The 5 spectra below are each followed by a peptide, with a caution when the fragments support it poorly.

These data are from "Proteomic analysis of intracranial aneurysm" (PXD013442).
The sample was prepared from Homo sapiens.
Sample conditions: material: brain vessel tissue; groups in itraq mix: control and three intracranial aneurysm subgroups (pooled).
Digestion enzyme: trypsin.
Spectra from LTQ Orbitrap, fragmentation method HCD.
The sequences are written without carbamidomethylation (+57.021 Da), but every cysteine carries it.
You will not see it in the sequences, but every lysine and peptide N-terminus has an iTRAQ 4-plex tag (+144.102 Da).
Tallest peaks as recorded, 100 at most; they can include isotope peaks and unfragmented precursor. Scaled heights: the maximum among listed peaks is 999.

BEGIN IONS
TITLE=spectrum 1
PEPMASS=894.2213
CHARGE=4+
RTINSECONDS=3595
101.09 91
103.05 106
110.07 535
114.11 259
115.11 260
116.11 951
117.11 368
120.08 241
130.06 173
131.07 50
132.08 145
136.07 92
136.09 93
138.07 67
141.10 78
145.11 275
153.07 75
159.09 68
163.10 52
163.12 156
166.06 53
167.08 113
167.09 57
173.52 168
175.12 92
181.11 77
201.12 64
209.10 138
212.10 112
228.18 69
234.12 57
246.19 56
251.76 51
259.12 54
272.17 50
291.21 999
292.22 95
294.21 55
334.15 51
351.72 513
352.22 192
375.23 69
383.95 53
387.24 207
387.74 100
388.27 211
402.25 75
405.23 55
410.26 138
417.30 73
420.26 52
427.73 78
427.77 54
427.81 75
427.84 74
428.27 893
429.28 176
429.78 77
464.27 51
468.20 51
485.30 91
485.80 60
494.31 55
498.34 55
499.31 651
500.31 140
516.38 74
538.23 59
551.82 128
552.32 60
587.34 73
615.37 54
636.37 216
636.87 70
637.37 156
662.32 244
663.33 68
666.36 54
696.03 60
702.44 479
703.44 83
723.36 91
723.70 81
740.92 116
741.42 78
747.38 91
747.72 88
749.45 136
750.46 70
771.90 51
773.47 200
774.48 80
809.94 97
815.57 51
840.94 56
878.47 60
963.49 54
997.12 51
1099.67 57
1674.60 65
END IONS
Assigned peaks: 291.21 = y1 +K, 428.27 = y2 +H, 499.31 = y3 +A, 636.37 = y4 +H, 749.45 = y5 +L, 375.23 = y5²⁺, 417.30 = b1 +K, 516.38 = b2 +V, 294.21 = b3²⁺ +A, 702.44 = b4 +D, 351.72 = b4²⁺, 773.47 = b5 +A, 387.24 = b5²⁺, 494.31 = b7²⁺ +LT, 551.82 = b8²⁺ +N[+0.9840], 587.34 = b9²⁺ +A, 740.92 = b12²⁺ +VAH, 723.36 = b18³⁺, 410.26 = y2-H2O, 485.30 = b7-H2O²⁺, 181.11 = internal AH-CO, 201.12 = internal LS, 209.10 = internal AH, 212.10 = internal PN, 110.07 = imm H, 145.11 = tag ion, 114.11 = reporter ion, 115.11 = reporter ion, 116.11 = reporter ion, 117.11 = reporter ion, 292.22 = y1 iso1, 352.22 = b4²⁺ iso1, 387.74 = b5²⁺ iso1, 429.28 = y2 iso1, 485.80 = b7-H2O²⁺ iso1, 500.31 = y3 iso1, 552.32 = b8²⁺ iso1, 637.37 = y4 iso1, 703.44 = b4 iso1, 723.70 = b18³⁺ iso1, 741.42 = b12²⁺ iso1, 750.46 = y5 iso1, 774.48 = b5 iso1
Interpretation: KVADALTN[+0.9840]AVAHVDDM[+15.9949]PNALSALSDLHAHK [medium] / KVADALTN[+0.9840]AVAHVDDMP[+15.9949]NALSALSDLHAHK [very low]
Observed mass: 3572.856 Da

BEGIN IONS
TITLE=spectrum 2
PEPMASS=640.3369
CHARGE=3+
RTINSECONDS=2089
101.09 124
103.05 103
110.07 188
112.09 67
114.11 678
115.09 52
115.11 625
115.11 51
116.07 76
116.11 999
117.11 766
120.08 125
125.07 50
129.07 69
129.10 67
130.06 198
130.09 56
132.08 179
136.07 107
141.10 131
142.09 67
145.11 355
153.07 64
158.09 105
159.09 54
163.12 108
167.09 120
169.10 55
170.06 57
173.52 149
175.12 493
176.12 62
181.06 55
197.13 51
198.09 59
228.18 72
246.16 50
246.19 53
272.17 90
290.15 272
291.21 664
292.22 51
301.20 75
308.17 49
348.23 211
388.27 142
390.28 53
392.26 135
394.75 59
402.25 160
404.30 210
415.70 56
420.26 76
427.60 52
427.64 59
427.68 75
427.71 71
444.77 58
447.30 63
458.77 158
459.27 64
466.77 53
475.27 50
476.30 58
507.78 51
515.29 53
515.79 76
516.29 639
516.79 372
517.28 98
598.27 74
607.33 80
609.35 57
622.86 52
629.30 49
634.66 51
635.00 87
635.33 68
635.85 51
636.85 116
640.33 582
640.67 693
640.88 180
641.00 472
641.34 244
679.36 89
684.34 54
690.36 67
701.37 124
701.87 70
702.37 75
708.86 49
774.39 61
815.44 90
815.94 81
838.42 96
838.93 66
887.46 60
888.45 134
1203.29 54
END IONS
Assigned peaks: 175.12 = y1 +R, 290.15 = y2 +D, 888.45 = y7, 515.29 = b3 +LQE, 458.77 = b5²⁺ +KE, 516.29 = b6²⁺ +D, 636.85 = b8²⁺ +LQ, 701.37 = b9²⁺ +E, 815.44 = b11²⁺ +LN[+0.9840], 158.09 = y1-NH3, 507.78 = b6-NH3²⁺, 634.66 = p-NH3³⁺, 640.33 = p³⁺, 112.09 = imm R-NH3, 145.11 = tag ion, 114.11 = reporter ion, 115.11 = reporter ion, 115.11 = reporter ion, 116.11 = reporter ion, 117.11 = reporter ion, 176.12 = y1 iso1, 459.27 = b5²⁺ iso1, 516.79 = b6²⁺ iso1, 635.00 = p-NH3³⁺ iso1, 635.33 = p-NH3³⁺ iso2, 640.67 = p³⁺ iso1, 641.00 = p³⁺ iso2, 701.87 = b9²⁺ iso1, 702.37 = b9²⁺ iso2, 815.94 = b11²⁺ iso1
Interpretation: LQEKEDLQELN[+0.9840]DR [high]
Mods: deamidation on N11; Backbone bonds with an ion: 7 of 12; Observed mass: 1917.989 Da; Residues the ladder does not order: L1-E3, K4-E5, L7-Q8, L10-N11

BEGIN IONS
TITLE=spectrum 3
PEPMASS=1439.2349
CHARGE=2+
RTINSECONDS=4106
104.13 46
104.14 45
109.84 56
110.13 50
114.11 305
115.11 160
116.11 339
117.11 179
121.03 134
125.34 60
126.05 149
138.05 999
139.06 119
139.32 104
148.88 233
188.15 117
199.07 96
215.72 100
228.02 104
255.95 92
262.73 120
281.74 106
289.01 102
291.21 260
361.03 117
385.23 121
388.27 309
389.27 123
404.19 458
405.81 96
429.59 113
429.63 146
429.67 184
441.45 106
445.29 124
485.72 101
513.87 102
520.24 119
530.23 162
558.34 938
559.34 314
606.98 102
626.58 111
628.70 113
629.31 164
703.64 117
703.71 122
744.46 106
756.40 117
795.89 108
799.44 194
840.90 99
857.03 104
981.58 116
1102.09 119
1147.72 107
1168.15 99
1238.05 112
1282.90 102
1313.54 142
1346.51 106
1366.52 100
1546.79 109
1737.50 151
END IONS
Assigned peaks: 291.21 = y1 +K, 388.27 = y2 +P, 445.29 = y3 +G, 558.34 = y4 +P[+15.9949], 799.44 = y7 +P[+15.9949]GA, 404.19 = b3 +GSD, 530.23 = b5-H2O, 629.31 = b6-H2O, 114.11 = reporter ion, 115.11 = reporter ion, 116.11 = reporter ion, 117.11 = reporter ion, 389.27 = y2 iso1, 559.34 = y4 iso1
Interpretation: GSDGSVGPVGPAGPIGSAGPP[+15.9949]GFP[+15.9949]GAP[+15.9949]GPK [very low]
Observed mass: 2876.455 Da

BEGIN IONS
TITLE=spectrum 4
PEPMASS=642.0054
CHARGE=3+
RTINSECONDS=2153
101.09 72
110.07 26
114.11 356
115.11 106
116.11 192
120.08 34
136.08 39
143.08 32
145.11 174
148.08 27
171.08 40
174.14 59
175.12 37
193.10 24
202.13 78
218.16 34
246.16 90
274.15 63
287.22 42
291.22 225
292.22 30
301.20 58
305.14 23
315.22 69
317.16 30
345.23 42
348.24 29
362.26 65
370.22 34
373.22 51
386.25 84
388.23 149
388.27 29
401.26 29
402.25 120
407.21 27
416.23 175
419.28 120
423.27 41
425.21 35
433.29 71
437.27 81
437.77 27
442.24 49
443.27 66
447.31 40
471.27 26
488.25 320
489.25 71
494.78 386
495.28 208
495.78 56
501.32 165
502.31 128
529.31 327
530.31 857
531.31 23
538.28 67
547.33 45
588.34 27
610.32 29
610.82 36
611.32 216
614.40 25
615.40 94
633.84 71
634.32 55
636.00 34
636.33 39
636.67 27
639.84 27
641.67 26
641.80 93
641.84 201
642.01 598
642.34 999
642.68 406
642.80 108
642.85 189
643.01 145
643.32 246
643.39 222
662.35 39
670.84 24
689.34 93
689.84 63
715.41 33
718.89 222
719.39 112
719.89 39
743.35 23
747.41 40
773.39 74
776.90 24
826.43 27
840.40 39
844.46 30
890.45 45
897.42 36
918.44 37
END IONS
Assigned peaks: 291.22 = y1 +K, 419.28 = y2 +Q, 547.33 = y3 +Q, 773.39 = y5 +ED[-18.0106], 662.35 = y8²⁺ +KDY, 718.89 = y9²⁺ +L, 274.15 = b1 +E, 373.22 = b2 +V, 488.25 = b3 +D, 437.27 = b5²⁺ +LK, 494.78 = b6²⁺ +D, 689.34 = b9²⁺ +YED[-18.0106], 401.26 = y2-H2O, 402.25 = y2-NH3, 530.31 = y3-NH3, 918.44 = y6-H2O, 246.16 = a1, 345.23 = a2, 636.00 = p-H2O³⁺, 642.01 = p³⁺, 388.23 = internal KD, 501.32 = internal DLK, 136.08 = imm Y, 145.11 = tag ion, 114.11 = reporter ion, 115.11 = reporter ion, 116.11 = reporter ion, 292.22 = y1 iso1, 437.77 = b5²⁺ iso1, 489.25 = b3 iso1, 495.28 = b6²⁺ iso1, 495.78 = b6²⁺ iso2, 531.31 = y3-NH3 iso1, 642.34 = p³⁺ iso1, 642.68 = p³⁺ iso2, 643.01 = p³⁺ iso3, 689.84 = b9²⁺ iso1, 719.39 = y9²⁺ iso1, 719.89 = y9²⁺ iso2
Interpretation: EVDLKDYED[-18.0106]QQK [low] / EVDLKDYE[-18.0106]DQQK [low]
Observed mass: 1922.994 Da

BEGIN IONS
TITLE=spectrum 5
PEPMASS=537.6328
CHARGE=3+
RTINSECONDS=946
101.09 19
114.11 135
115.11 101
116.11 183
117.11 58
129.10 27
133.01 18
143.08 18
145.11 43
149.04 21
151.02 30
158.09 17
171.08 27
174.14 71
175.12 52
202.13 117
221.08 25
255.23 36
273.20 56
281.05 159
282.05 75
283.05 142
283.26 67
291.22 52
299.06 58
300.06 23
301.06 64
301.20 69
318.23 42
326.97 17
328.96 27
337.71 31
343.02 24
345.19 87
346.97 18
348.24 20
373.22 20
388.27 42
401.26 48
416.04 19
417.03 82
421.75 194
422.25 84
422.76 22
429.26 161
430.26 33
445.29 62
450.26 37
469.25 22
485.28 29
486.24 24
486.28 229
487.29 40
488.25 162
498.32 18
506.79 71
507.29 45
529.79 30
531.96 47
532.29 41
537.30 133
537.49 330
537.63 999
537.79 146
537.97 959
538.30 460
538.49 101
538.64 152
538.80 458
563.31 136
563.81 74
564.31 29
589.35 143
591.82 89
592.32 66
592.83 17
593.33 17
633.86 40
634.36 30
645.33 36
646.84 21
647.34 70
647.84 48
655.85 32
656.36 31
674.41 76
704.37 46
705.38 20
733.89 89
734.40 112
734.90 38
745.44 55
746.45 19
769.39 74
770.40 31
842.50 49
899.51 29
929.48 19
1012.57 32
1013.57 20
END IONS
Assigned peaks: 175.12 = y1 +R, 345.19 = y3 +P[+15.9949]G, 674.41 = y5 +GK, 337.71 = y5²⁺, 745.44 = y6 +A, 373.22 = y6²⁺, 842.50 = y7 +P, 421.75 = y7²⁺, 899.51 = y8 +G, 450.26 = y8²⁺, 1012.57 = y9 +P[+15.9949], 506.79 = y9²⁺, 563.31 = y10²⁺ +P[+15.9949], 591.82 = y11²⁺ +G, 655.85 = y12²⁺ +Q, 202.13 = b1 +G, 301.20 = b2 +V, 429.26 = b3 +Q, 486.28 = b4 +G, 769.39 = b7 +P[+15.9949]P[+15.9949]G, 633.86 = b11²⁺, 158.09 = y1-NH3, 647.34 = y12-NH3²⁺, 469.25 = b4-NH3, 174.14 = a1, 273.20 = a2, 401.26 = a3, 531.96 = p-NH3³⁺, 537.63 = p³⁺, 143.08 = internal GP[+15.9949]-CO, 171.08 = internal GP[+15.9949], 498.32 = internal PAGK, 145.11 = tag ion, 114.11 = reporter ion, 115.11 = reporter ion, 116.11 = reporter ion, 117.11 = reporter ion, 422.25 = y7²⁺ iso1, 422.76 = y7²⁺ iso2, 430.26 = b3 iso1, 487.29 = b4 iso1, 507.29 = y9²⁺ iso1, 537.97 = p³⁺ iso1, 538.30 = p³⁺ iso2, 538.64 = p³⁺ iso3, 563.81 = y10²⁺ iso1, 564.31 = y10²⁺ iso2, 592.32 = y11²⁺ iso1, 592.83 = y11²⁺ iso2, 593.33 = y11²⁺ iso3, 634.36 = b11²⁺ iso1, 647.84 = y12-NH3²⁺ iso1, 656.36 = y12²⁺ iso1, 746.45 = y6 iso1, 770.40 = b7 iso1, 1013.57 = y9 iso1
Interpretation: GVQGP[+15.9949]P[+15.9949]GPAGKP[+15.9949]GR [medium]
Observed mass: 1609.877 Da